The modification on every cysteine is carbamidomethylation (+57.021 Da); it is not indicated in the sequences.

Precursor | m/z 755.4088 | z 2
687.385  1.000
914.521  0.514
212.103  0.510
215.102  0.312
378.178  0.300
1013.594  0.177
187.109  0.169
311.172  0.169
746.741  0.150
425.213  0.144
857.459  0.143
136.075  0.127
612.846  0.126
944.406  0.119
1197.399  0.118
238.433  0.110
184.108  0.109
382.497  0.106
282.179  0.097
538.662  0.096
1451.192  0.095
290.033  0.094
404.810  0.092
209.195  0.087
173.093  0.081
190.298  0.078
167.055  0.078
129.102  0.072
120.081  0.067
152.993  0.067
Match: DVAPNVNLPLVCAK
Assignment confidence: fairly confident
Modified residues: only the fixed ones
Calculated mass: 1508.8021 Da
Matched intensity: 67%
Bonds covered: 6 of 13
Protein match: Nuclear pore complex protein Nup154 (LOC113504413, A0A7E5WNZ7)
Species: Trichoplusia ni
Order not shown by the fragments: D1-V2, P4-N5, N7-L8, P9-V11, C12-K14
Explained peaks: 687.39 (y6) | 914.52 (y8) | 212.10 (internal PN) | 215.10 (b2) | 378.18 (y3) | 1013.59 (y9) | 187.11 (a2) | 311.17 (internal PNV) | 425.21 (internal PNVN) | 612.85 (y11^2) | 184.11 (internal PN-CO) | 129.10 (y1-H2O)

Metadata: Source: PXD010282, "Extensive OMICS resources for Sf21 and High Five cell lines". Species in the dataset: Spodoptera frugiperda and Trichoplusia ni. Experimental condition: strain: High Five; material: cells; extract: tryptic peptides, high pH reversed-phase prefractionated; method: MaxQuant Andromeda peak list, HCD FTMS. Proteolysis: trypsin. Processing: isotope clusters collapsed and converted to charge 1; other peaks left as measured.